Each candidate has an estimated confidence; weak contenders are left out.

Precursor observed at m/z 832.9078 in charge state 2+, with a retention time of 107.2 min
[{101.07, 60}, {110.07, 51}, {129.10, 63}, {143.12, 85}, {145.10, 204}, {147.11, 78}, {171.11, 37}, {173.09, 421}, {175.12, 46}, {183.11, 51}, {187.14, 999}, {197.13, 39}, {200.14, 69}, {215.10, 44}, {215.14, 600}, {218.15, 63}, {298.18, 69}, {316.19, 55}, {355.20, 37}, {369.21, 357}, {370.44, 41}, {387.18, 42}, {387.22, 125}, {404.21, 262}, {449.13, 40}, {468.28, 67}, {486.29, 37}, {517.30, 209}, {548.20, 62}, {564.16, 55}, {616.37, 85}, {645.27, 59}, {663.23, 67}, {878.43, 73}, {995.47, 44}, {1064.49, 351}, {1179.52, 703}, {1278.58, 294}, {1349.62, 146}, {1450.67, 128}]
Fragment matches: none made
Peptide: unassigned
Measured neutral mass: 1663.801 Da

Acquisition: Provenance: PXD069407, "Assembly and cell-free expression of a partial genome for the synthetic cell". The sample: material: cell-free expression reaction (PURE system); time: 16 h at 37 °C; extract: tryptic digest. Protein cleavage by trypsin. MS used: Q Exactive.